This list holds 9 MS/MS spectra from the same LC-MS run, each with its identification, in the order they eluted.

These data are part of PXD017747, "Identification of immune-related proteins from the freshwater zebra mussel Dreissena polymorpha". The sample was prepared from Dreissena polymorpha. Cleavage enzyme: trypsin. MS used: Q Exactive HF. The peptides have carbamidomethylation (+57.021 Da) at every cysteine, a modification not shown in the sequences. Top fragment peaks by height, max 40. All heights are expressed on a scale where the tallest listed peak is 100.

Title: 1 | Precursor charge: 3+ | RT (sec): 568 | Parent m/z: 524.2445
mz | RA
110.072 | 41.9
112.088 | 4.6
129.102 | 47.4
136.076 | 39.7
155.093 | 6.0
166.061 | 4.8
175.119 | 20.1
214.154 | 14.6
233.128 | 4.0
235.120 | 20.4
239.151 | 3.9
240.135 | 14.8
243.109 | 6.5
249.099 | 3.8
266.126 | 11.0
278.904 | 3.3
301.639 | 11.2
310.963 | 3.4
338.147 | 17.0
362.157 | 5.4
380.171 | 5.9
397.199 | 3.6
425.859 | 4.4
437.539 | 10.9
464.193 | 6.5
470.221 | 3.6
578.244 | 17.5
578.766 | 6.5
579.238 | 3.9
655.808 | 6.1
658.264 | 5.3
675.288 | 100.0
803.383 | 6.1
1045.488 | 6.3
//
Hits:
1) YPHQNQKPNCER (0.99)
Mods: only the fixed ones
Formula: C65H99N23O21S
Monoisotopic mass: 1569.7107 Da
Matched peaks:
m/z 675.288: y5
m/z 110.072: H immonium
m/z 136.076: Y immonium
m/z 235.120: internal PH
m/z 175.119: y1
m/z 578.244: y4
m/z 338.147: y5^2+
m/z 266.126: internal HQ
m/z 437.539: y10^3+
m/z 243.109: internal QN
m/z 578.766: y9-NH3^2+
m/z 464.193: y3
m/z 1045.488: y8
m/z 803.383: y6
m/z 655.808: y10^2+
m/z 380.171: b3-H2O
m/z 658.264: y5-NH3
m/z 112.088: R-NH3 immonium
m/z 233.128: a2

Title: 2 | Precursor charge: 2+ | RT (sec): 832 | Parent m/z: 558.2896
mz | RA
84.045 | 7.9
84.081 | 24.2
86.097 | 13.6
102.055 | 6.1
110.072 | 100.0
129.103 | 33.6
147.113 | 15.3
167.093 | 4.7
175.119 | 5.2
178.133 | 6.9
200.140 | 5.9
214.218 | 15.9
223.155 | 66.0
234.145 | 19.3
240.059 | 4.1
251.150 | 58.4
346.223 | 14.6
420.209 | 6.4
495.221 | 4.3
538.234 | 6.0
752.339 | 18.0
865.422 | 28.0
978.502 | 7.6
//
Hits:
1) HLIGSSTGESK (0.99)
Mods: none
Formula: C46H78N14O18
Monoisotopic mass: 1114.5619 Da
Matched peaks:
m/z 110.072: H immonium
m/z 223.155: a2
m/z 251.150: b2
m/z 129.103: y1-H2O
m/z 865.422: y9
m/z 84.081: K-NH3 immonium
m/z 234.145: y2
m/z 752.339: y8
m/z 147.113: y1
m/z 346.223: b3-H2O
m/z 86.097: L/I immonium
m/z 84.045: E-H2O immonium
m/z 978.502: y10
m/z 420.209: y4
m/z 102.055: E immonium

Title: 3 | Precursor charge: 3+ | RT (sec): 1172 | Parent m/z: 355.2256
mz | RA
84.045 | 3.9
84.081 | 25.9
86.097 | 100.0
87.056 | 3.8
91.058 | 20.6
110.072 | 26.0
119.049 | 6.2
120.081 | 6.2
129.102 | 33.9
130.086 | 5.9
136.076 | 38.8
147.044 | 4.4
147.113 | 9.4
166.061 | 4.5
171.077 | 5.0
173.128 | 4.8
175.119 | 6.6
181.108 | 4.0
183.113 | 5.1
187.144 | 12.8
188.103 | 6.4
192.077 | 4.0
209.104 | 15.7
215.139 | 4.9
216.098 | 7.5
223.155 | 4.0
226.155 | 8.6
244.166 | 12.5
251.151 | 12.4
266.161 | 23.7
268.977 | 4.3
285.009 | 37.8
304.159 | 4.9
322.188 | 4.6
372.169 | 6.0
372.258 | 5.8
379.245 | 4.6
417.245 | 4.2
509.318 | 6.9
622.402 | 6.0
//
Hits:
1) LNTLIHKPK (0.98)
Mods: none
Formula: C49H86N14O12
Monoisotopic mass: 1062.6550 Da
Matched peaks:
m/z 86.097: L/I immonium
m/z 129.102: y1-H2O
m/z 110.072: H immonium
m/z 84.081: K-NH3 immonium
m/z 244.166: y2
m/z 147.113: y1
m/z 226.155: y2-H2O
m/z 509.318: y4
m/z 622.402: y5
m/z 130.086: y1-NH3
m/z 372.258: y3
m/z 379.245: internal IHK
m/z 87.056: N immonium

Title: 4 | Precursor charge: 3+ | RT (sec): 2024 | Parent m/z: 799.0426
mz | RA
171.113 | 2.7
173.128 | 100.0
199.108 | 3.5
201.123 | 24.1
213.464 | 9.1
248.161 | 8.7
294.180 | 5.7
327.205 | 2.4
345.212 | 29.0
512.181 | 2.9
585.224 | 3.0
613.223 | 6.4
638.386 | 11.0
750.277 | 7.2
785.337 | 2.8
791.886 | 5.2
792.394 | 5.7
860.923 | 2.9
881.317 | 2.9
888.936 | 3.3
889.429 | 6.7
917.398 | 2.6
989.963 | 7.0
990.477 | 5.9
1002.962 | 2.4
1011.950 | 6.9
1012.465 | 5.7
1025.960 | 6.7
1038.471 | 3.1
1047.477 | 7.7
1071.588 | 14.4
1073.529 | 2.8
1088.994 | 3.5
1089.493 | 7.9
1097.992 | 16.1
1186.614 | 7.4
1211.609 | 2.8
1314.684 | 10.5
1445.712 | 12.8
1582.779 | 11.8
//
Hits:
1) SLTDSDGHHMQDNYRPPVPTK (0.99)
Mods: none
Formula: C101H155N31O35S
Monoisotopic mass: 2394.1023 Da
Matched peaks:
m/z 173.128: a2
m/z 345.212: y3
m/z 201.123: b2
m/z 1097.992: y19^2+
m/z 1071.588: y9
m/z 1445.712: y12
m/z 1582.779: y13
m/z 638.386: y6
m/z 1314.684: y11
m/z 248.161: y2
m/z 1089.493: y19-NH3^2+
m/z 1047.477: y18^2+
m/z 1186.614: y10
m/z 989.963: y17^2+
m/z 1025.960: b18^2+
m/z 294.180: internal PPV
m/z 792.394: y13^2+ isotope
m/z 791.886: y13^2+
m/z 199.108: internal PT
m/z 1088.994: y19-H2O^2+
m/z 888.936: y15^2+
m/z 1038.471: y18-H2O^2+
m/z 171.113: internal PT-CO
m/z 327.205: y3-H2O

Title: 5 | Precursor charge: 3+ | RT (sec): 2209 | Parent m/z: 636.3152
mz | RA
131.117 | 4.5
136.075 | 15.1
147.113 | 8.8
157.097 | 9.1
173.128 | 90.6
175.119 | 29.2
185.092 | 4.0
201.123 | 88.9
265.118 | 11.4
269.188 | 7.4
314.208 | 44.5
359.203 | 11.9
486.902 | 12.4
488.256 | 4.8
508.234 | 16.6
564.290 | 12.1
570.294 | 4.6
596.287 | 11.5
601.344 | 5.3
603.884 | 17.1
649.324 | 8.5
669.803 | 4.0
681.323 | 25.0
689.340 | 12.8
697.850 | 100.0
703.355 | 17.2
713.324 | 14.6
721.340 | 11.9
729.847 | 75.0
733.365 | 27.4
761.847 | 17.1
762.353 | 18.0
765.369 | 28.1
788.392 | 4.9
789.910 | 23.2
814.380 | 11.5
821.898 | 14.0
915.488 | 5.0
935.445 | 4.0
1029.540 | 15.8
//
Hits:
1) SLLAPSM(+15.99)GGAM(+15.99)RPGPYNR (0.90)
Mods: oxidation on M7 and oxidation on M11
Formula: C80H131N25O25S2
Monoisotopic mass: 1905.9189 Da
Matched peaks:
m/z 173.128: a2
m/z 201.123: b2
m/z 729.847: y14-CH4SO^2+
m/z 314.208: b3
m/z 175.119: y1
m/z 681.323: y13-CH4SO^2+
m/z 762.353: y14^2+ isotope
m/z 703.355: y6
m/z 761.847: y14^2+
m/z 136.075: Y immonium
m/z 713.324: y13^2+
m/z 564.290: y11-CH4SO^2+
m/z 596.287: y11^2+
m/z 669.803: y12^2+

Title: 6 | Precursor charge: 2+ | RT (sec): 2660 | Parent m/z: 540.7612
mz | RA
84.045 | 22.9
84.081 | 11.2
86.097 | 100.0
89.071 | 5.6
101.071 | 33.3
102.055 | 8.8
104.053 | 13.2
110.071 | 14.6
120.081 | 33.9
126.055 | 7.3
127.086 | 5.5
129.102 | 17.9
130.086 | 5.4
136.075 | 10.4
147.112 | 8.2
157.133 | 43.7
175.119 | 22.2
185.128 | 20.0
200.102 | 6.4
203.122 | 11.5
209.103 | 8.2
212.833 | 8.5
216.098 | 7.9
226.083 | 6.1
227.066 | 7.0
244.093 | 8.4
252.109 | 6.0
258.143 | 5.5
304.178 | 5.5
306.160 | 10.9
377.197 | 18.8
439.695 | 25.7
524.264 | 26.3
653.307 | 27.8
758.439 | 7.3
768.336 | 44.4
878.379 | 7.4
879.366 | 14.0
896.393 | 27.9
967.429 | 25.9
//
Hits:
1) LAQDEFAMR (0.99)
Mods: none
Formula: C46H73N13O15S
Monoisotopic mass: 1079.5070 Da
Matched peaks:
m/z 86.097: L/I immonium
m/z 768.336: y6
m/z 157.133: a2
m/z 120.081: F immonium
m/z 101.071: Q immonium
m/z 896.393: y7
m/z 653.307: y5
m/z 524.264: y4
m/z 967.429: y8
m/z 439.695: y7-H2O^2+
m/z 84.045: E-H2O immonium
m/z 175.119: y1
m/z 185.128: b2
m/z 377.197: y3
m/z 879.366: y7-NH3
m/z 104.053: M immonium
m/z 306.160: y2
m/z 102.055: E immonium
m/z 244.093: internal QD
m/z 216.098: internal QD-CO
m/z 878.379: y7-H2O
m/z 200.102: internal AQ

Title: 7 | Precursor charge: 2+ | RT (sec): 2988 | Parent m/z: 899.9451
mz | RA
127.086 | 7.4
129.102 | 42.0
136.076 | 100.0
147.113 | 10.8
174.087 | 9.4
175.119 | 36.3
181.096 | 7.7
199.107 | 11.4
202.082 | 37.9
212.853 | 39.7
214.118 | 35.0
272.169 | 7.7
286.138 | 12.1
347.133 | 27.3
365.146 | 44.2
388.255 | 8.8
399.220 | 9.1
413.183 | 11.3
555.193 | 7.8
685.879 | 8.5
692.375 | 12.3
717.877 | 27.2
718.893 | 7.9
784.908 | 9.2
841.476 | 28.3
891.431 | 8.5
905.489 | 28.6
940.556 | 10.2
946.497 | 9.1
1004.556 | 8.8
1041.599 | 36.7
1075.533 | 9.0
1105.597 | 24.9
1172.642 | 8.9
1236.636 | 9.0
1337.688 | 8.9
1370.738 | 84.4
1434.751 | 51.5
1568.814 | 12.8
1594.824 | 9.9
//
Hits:
1) NSYPTMTVNVELM(+15.99)KR (0.99)
Mods: oxidation on M13
Formula: C76H127N21O25S2
Monoisotopic mass: 1797.8753 Da
Matched peaks:
m/z 136.076: Y immonium
m/z 1370.738: y12-CH4SO
m/z 1434.751: y12
m/z 365.146: b3
m/z 202.082: b2
m/z 1041.599: y9-CH4SO
m/z 175.119: y1
m/z 214.118: internal VN
m/z 905.489: y7
m/z 347.133: b3-H2O
m/z 717.877: y12^2+
m/z 1105.597: y9
m/z 692.375: y5
m/z 199.107: internal PT
m/z 940.556: y8-CH4SO
m/z 174.087: a2
m/z 1236.636: y10
m/z 1337.688: y11
m/z 1172.642: y10-CH4SO
m/z 1004.556: y8
m/z 891.431: parent-NH3^2+
m/z 685.879: y12-CH4SO^2+
m/z 181.096: internal PT-H2O

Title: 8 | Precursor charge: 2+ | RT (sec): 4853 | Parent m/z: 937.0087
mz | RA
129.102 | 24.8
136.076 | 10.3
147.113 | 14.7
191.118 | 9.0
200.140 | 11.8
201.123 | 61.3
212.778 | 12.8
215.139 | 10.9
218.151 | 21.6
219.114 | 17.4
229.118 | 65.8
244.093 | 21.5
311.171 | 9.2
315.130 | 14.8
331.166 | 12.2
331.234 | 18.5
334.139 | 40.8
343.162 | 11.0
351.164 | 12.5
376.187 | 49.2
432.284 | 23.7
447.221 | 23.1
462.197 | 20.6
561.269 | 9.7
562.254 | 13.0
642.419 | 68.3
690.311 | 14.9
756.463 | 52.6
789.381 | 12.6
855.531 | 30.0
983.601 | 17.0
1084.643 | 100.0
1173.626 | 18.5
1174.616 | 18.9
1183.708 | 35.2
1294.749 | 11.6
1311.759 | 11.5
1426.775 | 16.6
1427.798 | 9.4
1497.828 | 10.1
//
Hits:
1) DIFADQVTQVNPLTLAK (0.99)
Mods: none
Formula: C84H137N21O27
Monoisotopic mass: 1871.9993 Da
Matched peaks:
m/z 1084.643: y10
m/z 642.419: y6
m/z 229.118: b2
m/z 201.123: a2
m/z 756.463: y7
m/z 376.187: b3
m/z 334.139: internal FAD
m/z 1183.708: y11
m/z 855.531: y8
m/z 129.102: y1-H2O
m/z 432.284: y4
m/z 447.221: b4
m/z 218.151: y2
m/z 244.093: internal DQ
m/z 462.197: internal FADQ
m/z 331.234: y3
m/z 219.114: internal FA
m/z 983.601: y9
m/z 1426.775: y13
m/z 690.311: b6
m/z 315.130: internal ADQ
m/z 147.113: y1
m/z 562.254: b5
m/z 789.381: b7
m/z 200.140: y2-H2O
m/z 1294.749: y12-NH3
m/z 1311.759: y12
m/z 343.162: internal DQV
m/z 215.139: internal LT
m/z 1497.828: y14
m/z 311.171: internal VNP
m/z 191.118: internal FA-CO

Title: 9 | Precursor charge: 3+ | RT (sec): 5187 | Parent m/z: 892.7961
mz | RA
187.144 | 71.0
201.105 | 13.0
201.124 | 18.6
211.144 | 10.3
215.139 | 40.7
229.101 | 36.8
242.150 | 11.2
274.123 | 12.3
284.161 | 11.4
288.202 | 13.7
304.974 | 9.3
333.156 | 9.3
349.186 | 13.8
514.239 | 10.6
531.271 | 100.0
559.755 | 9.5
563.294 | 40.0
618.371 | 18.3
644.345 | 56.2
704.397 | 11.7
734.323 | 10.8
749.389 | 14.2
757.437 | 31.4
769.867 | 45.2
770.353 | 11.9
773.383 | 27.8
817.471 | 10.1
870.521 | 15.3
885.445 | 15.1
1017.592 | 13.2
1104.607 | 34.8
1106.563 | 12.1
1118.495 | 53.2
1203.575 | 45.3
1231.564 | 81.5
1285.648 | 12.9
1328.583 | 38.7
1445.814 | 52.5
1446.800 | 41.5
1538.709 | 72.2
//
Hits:
1) RLESSAECQGLPMISFLLLPMQR (0.90)
Mods: only the fixed ones
Formula: C116H194N32O34S3
Monoisotopic mass: 2675.3597 Da
Matched peaks:
m/z 531.271: y4
m/z 1231.564: b11
m/z 644.345: b6
m/z 1118.495: b10
m/z 1445.814: y12
m/z 1203.575: a11
m/z 229.101: internal PM
m/z 1104.607: y9
m/z 757.437: y6
m/z 773.383: b7
m/z 201.124: internal IS
m/z 870.521: y7
m/z 1017.592: y8
m/z 201.105: internal PM-CO
m/z 514.239: y4-NH3
m/z 211.144: internal LP
m/z 559.755: b10^2+